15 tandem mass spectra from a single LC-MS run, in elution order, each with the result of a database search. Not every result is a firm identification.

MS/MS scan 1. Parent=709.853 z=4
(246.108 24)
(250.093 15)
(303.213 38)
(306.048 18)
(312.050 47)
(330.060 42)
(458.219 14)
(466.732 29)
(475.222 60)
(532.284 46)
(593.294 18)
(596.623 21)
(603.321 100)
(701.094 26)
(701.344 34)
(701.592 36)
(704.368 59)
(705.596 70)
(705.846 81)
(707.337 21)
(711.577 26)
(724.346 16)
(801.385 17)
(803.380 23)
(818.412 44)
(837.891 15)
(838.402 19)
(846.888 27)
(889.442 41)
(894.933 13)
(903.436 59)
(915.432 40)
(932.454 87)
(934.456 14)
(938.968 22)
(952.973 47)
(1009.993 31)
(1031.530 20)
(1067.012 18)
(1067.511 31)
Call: SAVVPAM[Oxidation]ENVALWHERDISHSSVER selected as M+1 (prob. 25%); else something unlisted (prob. 75%)
Matched peaks: 593.294 -> y10(2+) | 801.385 -> b8 | 915.432 -> b9 +N | 1067.511 -> b11-H2O | 894.933 -> b16-H2O(2+)

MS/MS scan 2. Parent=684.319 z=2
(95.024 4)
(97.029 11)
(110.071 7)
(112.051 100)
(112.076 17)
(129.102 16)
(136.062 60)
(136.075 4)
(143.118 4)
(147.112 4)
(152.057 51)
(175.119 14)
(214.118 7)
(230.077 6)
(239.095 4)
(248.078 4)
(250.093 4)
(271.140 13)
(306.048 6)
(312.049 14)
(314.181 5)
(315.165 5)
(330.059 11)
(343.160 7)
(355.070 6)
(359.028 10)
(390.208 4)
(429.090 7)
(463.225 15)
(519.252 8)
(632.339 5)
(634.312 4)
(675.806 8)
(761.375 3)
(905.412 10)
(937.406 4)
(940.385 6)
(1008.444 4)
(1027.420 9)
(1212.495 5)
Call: [Formyl]-SNLAGRYDNSSR (prob. 40%); else something unlisted (prob. 60%)
Matched peaks: 175.119 -> y1 +R | 463.225 -> y4 +NSS | 230.077 -> b2 +[Formyl]-SN | 343.160 -> b3 +L | 905.412 -> b8 | 937.406 -> y8-NH3 | 1008.444 -> y9-NH3 | 315.165 -> a3 | 675.806 -> precursor-NH3(2+) | 136.075 -> Y immonium

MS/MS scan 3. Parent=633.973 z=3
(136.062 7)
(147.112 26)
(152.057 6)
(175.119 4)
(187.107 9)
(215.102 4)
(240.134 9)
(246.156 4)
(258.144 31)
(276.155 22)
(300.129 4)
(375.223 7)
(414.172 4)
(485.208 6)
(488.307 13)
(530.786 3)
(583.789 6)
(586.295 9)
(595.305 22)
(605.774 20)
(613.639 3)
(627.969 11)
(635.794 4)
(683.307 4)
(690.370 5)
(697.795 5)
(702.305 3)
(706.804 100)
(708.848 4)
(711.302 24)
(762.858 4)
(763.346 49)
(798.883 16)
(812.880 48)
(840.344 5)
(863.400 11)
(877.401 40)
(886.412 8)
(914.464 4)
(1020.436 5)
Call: [Formyl]-DRNAPEERVDSDIVEK (prob. 75%); else something unlisted (prob. 25%)
Matched peaks: 147.112 -> y1 +K | 276.155 -> y2 +E | 375.223 -> y3 +V | 488.307 -> y4 +I | 690.370 -> y6 +SD | 530.786 -> y9(2+) +RVD | 595.305 -> y10(2+) +E | 300.129 -> b2 +[Formyl]-DR | 414.172 -> b3 +N | 485.208 -> b4 +A | 711.302 -> b6 +PE | 840.344 -> b7 +E | 605.774 -> b10(2+) +RVD | 706.804 -> b12(2+) +SD | 763.346 -> b13(2+) +I | 812.880 -> b14(2+) +V | 877.401 -> b15(2+) +E | 258.144 -> y2-H2O | 586.295 -> y10-H2O(2+) | 697.795 -> b12-H2O(2+) | 683.307 -> a6 | 627.969 -> precursor-H2O(3+) | 187.107 -> VD-CO internal | 215.102 -> VD internal

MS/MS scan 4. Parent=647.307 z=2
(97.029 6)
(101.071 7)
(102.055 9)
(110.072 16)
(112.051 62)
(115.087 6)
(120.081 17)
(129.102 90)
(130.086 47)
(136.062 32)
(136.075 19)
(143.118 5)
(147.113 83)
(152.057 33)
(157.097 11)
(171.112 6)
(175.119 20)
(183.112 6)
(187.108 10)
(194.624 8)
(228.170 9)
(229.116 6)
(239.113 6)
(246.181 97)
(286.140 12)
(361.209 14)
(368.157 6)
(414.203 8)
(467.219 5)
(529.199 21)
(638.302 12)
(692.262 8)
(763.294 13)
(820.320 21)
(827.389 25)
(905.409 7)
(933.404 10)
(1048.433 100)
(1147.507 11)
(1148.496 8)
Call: [Formyl]-NRDDYAGLDVK (prob. 60%); else something unlisted (prob. 40%)
Matched peaks: 147.113 -> y1 +K | 246.181 -> y2 +V | 361.209 -> y3 +D | 529.199 -> b4 | 692.262 -> b5 +Y | 763.294 -> b6 +A | 820.320 -> b7 +G | 933.404 -> b8 +L | 1048.433 -> b9 +D | 1147.507 -> b10 +V | 129.102 -> y1-H2O | 130.086 -> y1-NH3 | 228.170 -> y2-H2O | 905.409 -> a8 | 638.302 -> precursor-H2O(2+) | 143.118 -> GL-CO internal | 171.112 -> GL internal | 229.116 -> LD internal | 286.140 -> GLD internal | 136.075 -> Y immonium

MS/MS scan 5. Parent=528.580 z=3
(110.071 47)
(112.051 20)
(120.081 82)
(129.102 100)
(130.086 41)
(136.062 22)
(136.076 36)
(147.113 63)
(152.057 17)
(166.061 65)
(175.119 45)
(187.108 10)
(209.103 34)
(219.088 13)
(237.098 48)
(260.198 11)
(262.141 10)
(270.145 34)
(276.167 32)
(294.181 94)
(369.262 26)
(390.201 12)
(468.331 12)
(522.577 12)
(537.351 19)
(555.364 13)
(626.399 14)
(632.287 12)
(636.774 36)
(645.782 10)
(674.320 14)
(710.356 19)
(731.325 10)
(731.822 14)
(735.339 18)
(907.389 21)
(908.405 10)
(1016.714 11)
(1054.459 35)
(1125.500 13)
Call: [Formyl]-HAFGDQYRATDFK (prob. 40%); else something unlisted (prob. 60%)
Matched peaks: 147.113 -> y1 +K | 294.181 -> y2 +F | 674.320 -> y11(2+) | 166.061 -> b1 +[Formyl]-H | 237.098 -> b2 +A | 645.782 -> b11(2+) | 129.102 -> y1-H2O | 130.086 -> y1-NH3 | 219.088 -> b2-H2O | 636.774 -> b11-H2O(2+) | 209.103 -> a2 | 522.577 -> precursor-H2O(3+) | 110.071 -> H immonium | 120.081 -> F immonium | 136.076 -> Y immonium

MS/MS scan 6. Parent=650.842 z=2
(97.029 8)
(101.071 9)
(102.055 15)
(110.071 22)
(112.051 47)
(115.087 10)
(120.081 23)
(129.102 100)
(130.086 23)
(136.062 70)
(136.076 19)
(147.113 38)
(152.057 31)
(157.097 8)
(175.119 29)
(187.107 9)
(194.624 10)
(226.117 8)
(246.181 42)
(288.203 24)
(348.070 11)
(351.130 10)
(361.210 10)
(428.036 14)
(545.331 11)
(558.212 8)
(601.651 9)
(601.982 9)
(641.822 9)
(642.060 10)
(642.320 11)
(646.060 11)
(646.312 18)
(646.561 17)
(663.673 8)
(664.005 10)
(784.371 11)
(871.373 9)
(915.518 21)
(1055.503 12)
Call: [Formyl]-NDKGDVVALDVK (prob. 85%); else something unlisted (prob. 15%)
Mods: formylation on the N-terminus
Calculated monoisotopic mass: 1299.6670 Da
Cleavages seen: 6 of 11
Matched peaks: 147.113 -> y1 +K | 246.181 -> y2 +V | 361.210 -> y3 +D | 545.331 -> y5 +AL | 915.518 -> y9 | 558.212 -> b5 | 1055.503 -> b10 | 129.102 -> y1-H2O | 130.086 -> y1-NH3

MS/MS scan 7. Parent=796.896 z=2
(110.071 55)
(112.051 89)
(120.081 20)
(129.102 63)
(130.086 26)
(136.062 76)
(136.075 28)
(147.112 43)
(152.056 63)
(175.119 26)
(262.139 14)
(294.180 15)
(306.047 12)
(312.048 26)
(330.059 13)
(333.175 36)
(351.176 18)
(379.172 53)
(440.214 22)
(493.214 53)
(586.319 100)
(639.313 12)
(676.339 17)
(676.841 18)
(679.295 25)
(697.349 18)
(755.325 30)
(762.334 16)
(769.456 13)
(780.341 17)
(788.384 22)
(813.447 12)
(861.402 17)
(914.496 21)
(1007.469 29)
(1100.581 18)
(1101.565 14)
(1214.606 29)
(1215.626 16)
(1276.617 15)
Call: [Formyl]-NVHNWTVQPGVADK (prob. 85%); else something unlisted (prob. 15%)
Mods: formylation on the N-terminus
Calculated monoisotopic mass: 1591.7743 Da
Cleavages seen: 9 of 13
Matched peaks: 147.112 -> y1 +K | 262.139 -> y2 +D | 333.175 -> y3 +A | 586.319 -> y6 +PGV | 813.447 -> y8 +VQ | 914.496 -> y9 +T | 1100.581 -> y10 +W | 1214.606 -> y11 +N | 676.339 -> y12(2+) +H | 379.172 -> b3 +[Formyl]-NVH | 493.214 -> b4 +N | 679.295 -> b5 +W | 780.341 -> b6 +T | 1007.469 -> b8 +VQ | 129.102 -> y1-H2O | 130.086 -> y1-NH3 | 697.349 -> y7-NH3 | 762.334 -> b6-H2O | 861.402 -> b7-H2O | 351.176 -> a3 | 788.384 -> precursor-NH3(2+) | 440.214 -> PGVAD internal | 110.071 -> H immonium | 676.841 -> y12(2+)+i

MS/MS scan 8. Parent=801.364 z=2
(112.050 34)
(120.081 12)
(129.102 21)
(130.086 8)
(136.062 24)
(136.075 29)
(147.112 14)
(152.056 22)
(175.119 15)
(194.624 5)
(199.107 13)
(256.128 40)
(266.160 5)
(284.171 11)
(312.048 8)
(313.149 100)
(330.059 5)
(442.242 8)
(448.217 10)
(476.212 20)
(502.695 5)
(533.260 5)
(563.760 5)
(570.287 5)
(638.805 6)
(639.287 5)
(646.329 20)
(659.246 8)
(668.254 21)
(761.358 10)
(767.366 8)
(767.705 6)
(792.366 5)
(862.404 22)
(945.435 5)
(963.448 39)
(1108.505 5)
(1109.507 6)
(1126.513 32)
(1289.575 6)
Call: [Formyl]-VAGGYYTTDGFSAHK (prob. 90%)
Mods: formylation on the N-terminus
Calculated monoisotopic mass: 1600.7158 Da
Cleavages seen: 11 of 14
Matched peaks: 147.112 -> y1 +K | 284.171 -> y2 +H | 442.242 -> y4 +SA | 646.329 -> y6 +GF | 761.358 -> y7 +D | 862.404 -> y8 +T | 963.448 -> y9 +T | 1126.513 -> y10 +Y | 563.760 -> y10(2+) | 1289.575 -> y11 +Y | 199.107 -> b2 +[Formyl]-VA | 256.128 -> b3 +G | 313.149 -> b4 +G | 476.212 -> b5 +Y | 129.102 -> y1-H2O | 130.086 -> y1-NH3 | 266.160 -> y2-H2O | 945.435 -> y9-H2O | 1108.505 -> y10-H2O | 448.217 -> a5 | 120.081 -> F immonium | 136.075 -> Y immonium | 1109.507 -> y10-H2O+i

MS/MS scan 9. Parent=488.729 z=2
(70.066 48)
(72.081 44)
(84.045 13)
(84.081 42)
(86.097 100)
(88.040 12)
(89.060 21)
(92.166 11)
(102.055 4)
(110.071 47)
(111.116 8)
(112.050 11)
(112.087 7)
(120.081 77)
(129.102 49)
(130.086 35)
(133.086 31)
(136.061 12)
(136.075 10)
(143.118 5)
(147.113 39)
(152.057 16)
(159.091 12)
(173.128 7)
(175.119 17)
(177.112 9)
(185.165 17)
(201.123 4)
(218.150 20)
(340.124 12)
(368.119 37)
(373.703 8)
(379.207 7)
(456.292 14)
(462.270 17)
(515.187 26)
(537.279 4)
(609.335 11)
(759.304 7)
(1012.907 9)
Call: [Formyl]-SDHFPFAK (prob. 80%); else something unlisted (prob. 20%)
Matched peaks: 147.113 -> y1 +K | 218.150 -> y2 +A | 462.270 -> y4 +PF | 609.335 -> y5 +F | 373.703 -> y6(2+) +H | 368.119 -> b3 +[Formyl]-SDH | 515.187 -> b4 +F | 759.304 -> b6 +PF | 129.102 -> y1-H2O | 130.086 -> y1-NH3 | 201.123 -> y2-NH3 | 88.040 -> a1 | 340.124 -> a3 | 70.066 -> P immonium | 84.081 -> K-NH3 immonium | 110.071 -> H immonium | 120.081 -> F immonium

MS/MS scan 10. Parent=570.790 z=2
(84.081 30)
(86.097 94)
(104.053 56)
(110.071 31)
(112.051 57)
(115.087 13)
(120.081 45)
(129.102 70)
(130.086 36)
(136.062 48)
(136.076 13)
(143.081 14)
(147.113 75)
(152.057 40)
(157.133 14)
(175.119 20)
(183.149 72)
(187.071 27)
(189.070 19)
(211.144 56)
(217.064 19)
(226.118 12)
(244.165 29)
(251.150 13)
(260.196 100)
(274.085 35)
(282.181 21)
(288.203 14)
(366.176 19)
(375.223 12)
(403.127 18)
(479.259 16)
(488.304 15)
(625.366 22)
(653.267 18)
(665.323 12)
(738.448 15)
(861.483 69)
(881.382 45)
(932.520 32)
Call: [Formyl]-GMGELHLDIK (prob. 85%); else something unlisted (prob. 15%)
Mods: formylation on the N-terminus
Calculated monoisotopic mass: 1139.5645 Da
Cleavages seen: 8 of 9
Matched peaks: 147.113 -> y1 +K | 260.196 -> y2 +I | 375.223 -> y3 +D | 488.304 -> y4 +L | 625.366 -> y5 +H | 738.448 -> y6 +L | 217.064 -> b2 +[Formyl]-GM | 274.085 -> b3 +G | 403.127 -> b4 +E | 653.267 -> b6 +LH | 881.382 -> b8 +LD | 129.102 -> y1-H2O | 130.086 -> y1-NH3 | 189.070 -> a2 | 187.071 -> GE internal | 251.150 -> LH internal | 366.176 -> HLD internal | 479.259 -> LHLD internal | 84.081 -> K-NH3 immonium | 86.097 -> L/I immonium | 104.053 -> M immonium | 110.071 -> H immonium

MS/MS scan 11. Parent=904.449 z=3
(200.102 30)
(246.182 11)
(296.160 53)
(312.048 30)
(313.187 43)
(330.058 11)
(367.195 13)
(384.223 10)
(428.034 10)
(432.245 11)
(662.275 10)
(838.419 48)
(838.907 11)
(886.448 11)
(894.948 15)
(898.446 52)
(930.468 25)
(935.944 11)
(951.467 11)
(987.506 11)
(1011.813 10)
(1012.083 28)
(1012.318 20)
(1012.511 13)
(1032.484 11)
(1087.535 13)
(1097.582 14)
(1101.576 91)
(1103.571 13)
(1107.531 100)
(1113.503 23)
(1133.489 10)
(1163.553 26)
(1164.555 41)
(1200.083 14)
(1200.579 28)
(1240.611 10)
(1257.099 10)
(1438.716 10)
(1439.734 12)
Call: QALANPW[Dioxidation]EAFLEAHPVGSTVEGEVK (prob. 35%); else something unlisted (prob. 65%)
Matched peaks: 246.182 -> y2 +VK | 432.245 -> y4 +GE | 1101.576 -> y11 | 1438.716 -> y14 +EAH | 1107.531 -> y20(2+) | 1164.555 -> y21(2+) +N | 1200.083 -> y22(2+) +A | 200.102 -> b2 +QA | 313.187 -> b3 +L | 384.223 -> b4 +A | 987.506 -> y10-NH3 | 296.160 -> b3-NH3 | 367.195 -> b4-NH3 | 894.948 -> b16-H2O(2+) | 898.446 -> precursor-H2O(3+) | 1200.579 -> y22(2+)+i

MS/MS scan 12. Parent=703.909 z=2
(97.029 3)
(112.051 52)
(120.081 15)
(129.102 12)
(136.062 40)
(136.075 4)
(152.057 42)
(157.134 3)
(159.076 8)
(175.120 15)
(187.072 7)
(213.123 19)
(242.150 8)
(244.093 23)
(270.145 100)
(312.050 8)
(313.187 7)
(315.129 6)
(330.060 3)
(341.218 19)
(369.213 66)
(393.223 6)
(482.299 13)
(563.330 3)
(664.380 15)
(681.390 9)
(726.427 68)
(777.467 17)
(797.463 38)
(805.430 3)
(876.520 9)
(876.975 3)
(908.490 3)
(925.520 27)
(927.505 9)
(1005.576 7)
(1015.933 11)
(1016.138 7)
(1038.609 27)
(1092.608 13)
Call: [Formyl]-IAGVLQAPAAQLAR (prob. 90%)
Mods: formylation on the N-terminus
Calculated monoisotopic mass: 1405.8041 Da
Cleavages seen: 7 of 13
Matched peaks: 175.120 -> y1 +R | 726.427 -> y7 | 797.463 -> y8 +A | 925.520 -> y9 +Q | 1038.609 -> y10 +L | 213.123 -> b2 +[Formyl]-IA | 270.145 -> b3 +G | 369.213 -> b4 +V | 482.299 -> b5 +L | 681.390 -> b7 +QA | 908.490 -> y9-NH3 | 242.150 -> a3 | 341.218 -> a4 | 313.187 -> LQA internal

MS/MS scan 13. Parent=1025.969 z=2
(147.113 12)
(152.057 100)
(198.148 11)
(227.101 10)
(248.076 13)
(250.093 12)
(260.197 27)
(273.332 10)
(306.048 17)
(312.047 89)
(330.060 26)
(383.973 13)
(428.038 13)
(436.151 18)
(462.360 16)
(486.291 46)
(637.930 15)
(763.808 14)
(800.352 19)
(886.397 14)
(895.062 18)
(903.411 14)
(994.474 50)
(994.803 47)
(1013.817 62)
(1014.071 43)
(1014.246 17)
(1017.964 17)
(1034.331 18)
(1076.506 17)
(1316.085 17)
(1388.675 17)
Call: [Formyl]-EMFLNHLYGGMDEPELK (prob. 35%); else something unlisted (prob. 65%)
Matched peaks: 147.113 -> y1 +K | 260.197 -> y2 +L | 486.291 -> y4 +PE | 1388.675 -> y12 | 436.151 -> b3 +[Formyl]-EMF | 800.352 -> b6 +LNH | 1076.506 -> b8 +LY

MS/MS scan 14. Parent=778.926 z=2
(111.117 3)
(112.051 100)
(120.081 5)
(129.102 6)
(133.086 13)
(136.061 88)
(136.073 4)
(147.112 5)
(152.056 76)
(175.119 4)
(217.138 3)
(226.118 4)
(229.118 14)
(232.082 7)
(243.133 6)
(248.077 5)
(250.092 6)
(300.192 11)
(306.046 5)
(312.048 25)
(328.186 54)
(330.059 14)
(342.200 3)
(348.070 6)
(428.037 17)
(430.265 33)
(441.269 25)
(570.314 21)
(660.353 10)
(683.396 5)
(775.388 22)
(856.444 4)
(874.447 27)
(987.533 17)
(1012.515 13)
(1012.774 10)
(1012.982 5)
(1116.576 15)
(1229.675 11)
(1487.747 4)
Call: [Formyl]-TVVLEIVDTEPSVK (prob. 90%)
Mods: formylation on the N-terminus
Calculated monoisotopic mass: 1555.8345 Da
Cleavages seen: 9 of 13
Matched peaks: 147.112 -> y1 +K | 430.265 -> y4 +PSV | 660.353 -> y6 +TE | 775.388 -> y7 +D | 874.447 -> y8 +V | 987.533 -> y9 +I | 1116.576 -> y10 +E | 229.118 -> b2 +[Formyl]-TV | 328.186 -> b3 +V | 441.269 -> b4 +L | 570.314 -> b5 +E | 683.396 -> b6 +I | 129.102 -> y1-H2O | 856.444 -> y8-H2O | 300.192 -> a3 | 342.200 -> VLE internal

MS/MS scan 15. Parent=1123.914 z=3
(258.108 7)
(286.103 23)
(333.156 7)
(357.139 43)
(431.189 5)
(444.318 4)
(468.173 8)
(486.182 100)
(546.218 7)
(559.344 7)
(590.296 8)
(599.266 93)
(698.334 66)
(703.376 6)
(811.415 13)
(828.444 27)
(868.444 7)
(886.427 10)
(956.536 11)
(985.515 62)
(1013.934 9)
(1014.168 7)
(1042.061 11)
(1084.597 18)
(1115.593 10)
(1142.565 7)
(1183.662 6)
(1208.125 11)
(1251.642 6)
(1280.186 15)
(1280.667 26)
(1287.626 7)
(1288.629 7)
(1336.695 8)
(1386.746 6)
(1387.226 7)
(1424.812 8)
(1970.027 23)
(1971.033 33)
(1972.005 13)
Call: [Formyl]-AEGAELVLGSGQFIPGFEDQLVGAKPGDDVVVK (prob. 90%)
Mods: formylation on the N-terminus
Calculated monoisotopic mass: 3368.7140 Da
Cleavages seen: 18 of 32
Matched peaks: 444.318 -> y4 | 559.344 -> y5 +D | 828.444 -> y8 +PGD | 956.536 -> y9 +K | 1084.597 -> y11 +GA | 1183.662 -> y12 +V | 1424.812 -> y14 +QL | 1970.027 -> y19 | 985.515 -> y19(2+) | 1042.061 -> y20(2+) +I | 1115.593 -> y21(2+) +F | 1208.125 -> y23(2+) +GQ | 1251.642 -> y24(2+) +S | 1336.695 -> y26(2+) +LG | 286.103 -> b3 +[Formyl]-AEG | 357.139 -> b4 +A | 486.182 -> b5 +E | 599.266 -> b6 +L | 698.334 -> b7 +V | 811.415 -> b8 +L | 868.444 -> b9 +G | 1287.626 -> b13 | 468.173 -> b5-H2O | 258.108 -> a3 | 333.156 -> GQF internal | 431.189 -> PGFE internal | 546.218 -> PGFED internal | 1288.629 -> b13+i | 1971.033 -> y19+i

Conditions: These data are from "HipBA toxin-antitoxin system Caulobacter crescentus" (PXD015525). Sample from Caulobacter vibrioides NA1000. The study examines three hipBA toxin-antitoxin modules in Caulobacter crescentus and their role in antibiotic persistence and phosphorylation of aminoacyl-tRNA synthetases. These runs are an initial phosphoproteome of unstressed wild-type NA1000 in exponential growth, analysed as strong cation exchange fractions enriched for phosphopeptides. Conditions of this sample: strain: NA1000; material: cells; genotype: wild type; time: exponential phase; medium: PYE; extract: SCX fraction, IMAC phosphopeptide enrichment. Protein cleavage by trypsin. Which instrument and fragmentation? Q Exactive and HCD.